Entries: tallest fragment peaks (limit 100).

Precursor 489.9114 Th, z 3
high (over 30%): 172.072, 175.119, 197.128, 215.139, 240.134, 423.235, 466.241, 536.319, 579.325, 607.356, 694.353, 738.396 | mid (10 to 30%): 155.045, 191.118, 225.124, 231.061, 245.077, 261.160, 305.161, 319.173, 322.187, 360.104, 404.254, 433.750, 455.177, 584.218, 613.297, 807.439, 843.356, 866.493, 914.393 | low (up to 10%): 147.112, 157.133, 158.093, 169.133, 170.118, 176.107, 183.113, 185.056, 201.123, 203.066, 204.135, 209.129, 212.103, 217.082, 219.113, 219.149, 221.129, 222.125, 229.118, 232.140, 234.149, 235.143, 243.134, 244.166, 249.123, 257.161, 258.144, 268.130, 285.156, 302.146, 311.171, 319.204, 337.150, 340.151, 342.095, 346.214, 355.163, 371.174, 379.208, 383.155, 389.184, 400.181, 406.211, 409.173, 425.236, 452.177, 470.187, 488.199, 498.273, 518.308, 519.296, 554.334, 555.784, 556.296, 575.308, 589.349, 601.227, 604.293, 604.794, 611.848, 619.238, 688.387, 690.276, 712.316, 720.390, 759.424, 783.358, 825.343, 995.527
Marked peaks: 175.119 -> y1 | 322.187 -> y2 | 423.235 -> y3 | 536.319 -> y4 | 607.356 -> y5 | 738.396 -> y6 | 866.493 -> y7 | 433.750 -> y7++ | 995.527 -> y8 | 498.273 -> y8++ | 555.784 -> y9++ | 613.297 -> y10++ | 243.134 -> b2 | 158.093 -> y1-NH3 | 305.161 -> y2-NH3 | 406.211 -> y3-NH3 | 518.308 -> y4-H2O | 519.296 -> y4-NH3 | 589.349 -> y5-H2O | 720.390 -> y6-H2O | 425.236 -> y7-NH3++ | 604.293 -> y10-H2O++ | 225.124 -> b2-H2O | 340.151 -> b3-H2O | 455.177 -> b4-H2O | 584.218 -> b5-H2O | 712.316 -> b6-H2O | 843.356 -> b7-H2O | 914.393 -> b8-H2O | 215.139 -> a2 | 201.123 -> internal ID-CO | 203.066 -> internal DD-CO | 217.082 -> internal DE-CO | 221.129 -> internal TF-CO | 229.118 -> internal ID | 231.061 -> internal DD | 240.134 -> internal EK-H2O | 245.077 -> internal DE | 249.123 -> internal TF | 258.144 -> internal EK | 342.095 -> internal DDE-H2O | 360.104 -> internal DDE | 371.174 -> internal EKM-H2O | 389.184 -> internal EKM | 488.199 -> internal DDEK | 604.794 -> y10-H2O++ 13C
Putative peptide: EIDDEKMALTFR
Reliability: 0.99
Modifications: none
Monoisotopic mass: 1466.7075 Da
Precursor error: +3.3 ppm
Explained intensity: 58%
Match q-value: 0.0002
Neutral mass: 1466.712 Da

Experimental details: Sample origin: Arabidopsis thaliana. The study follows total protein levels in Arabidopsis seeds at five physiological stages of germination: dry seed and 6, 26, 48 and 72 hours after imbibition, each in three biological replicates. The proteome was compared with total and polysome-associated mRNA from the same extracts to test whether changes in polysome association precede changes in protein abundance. Conditions of this sample: strain: Columbia-0; material: germinating seeds; genotype: wild type; extract: total protein, chloroform/methanol precipitation, tryptic digest. Cleavage enzyme: trypsin. Run on Q Exactive HF, fragmented with HCD.